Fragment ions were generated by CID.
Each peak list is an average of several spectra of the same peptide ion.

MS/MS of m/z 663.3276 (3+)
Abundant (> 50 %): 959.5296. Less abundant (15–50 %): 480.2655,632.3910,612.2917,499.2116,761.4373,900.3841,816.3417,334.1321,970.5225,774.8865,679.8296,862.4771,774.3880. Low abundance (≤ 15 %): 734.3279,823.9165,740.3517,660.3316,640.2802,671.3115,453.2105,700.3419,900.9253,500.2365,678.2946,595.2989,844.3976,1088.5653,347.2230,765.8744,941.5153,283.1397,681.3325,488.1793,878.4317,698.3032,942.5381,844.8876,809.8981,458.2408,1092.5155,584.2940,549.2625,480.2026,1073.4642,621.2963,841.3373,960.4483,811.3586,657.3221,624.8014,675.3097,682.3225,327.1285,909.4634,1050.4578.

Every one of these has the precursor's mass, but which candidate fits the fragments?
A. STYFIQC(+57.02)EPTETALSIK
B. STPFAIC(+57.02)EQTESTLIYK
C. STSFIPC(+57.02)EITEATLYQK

Answer: A, STYFIQC(+57.02)EPTETALSIK. Series b and y, matched ions: 12 for A, 0 for B and 0 for C.

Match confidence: 99%
Assignments: 959.5296 [y9], 480.2655 [y9²⁺], 632.3910 [y6], 612.2917 [b5], 499.2116 [b4], 761.4373 [y7], 900.3841 [b7], 334.1321 [b3-H2O], 679.8296 [y12-H2O²⁺], 862.4771 [y8], 740.3517 [b6], 1088.5653 [y10], 347.2230 [y3], 941.5153 [y9-H2O], 488.1793 [internal C(+57.02)EPT], 809.8981 [y14-H2O²⁺], 584.2940 [a5], 657.3221 [precursor-H2O³⁺], 624.8014 [y11²⁺]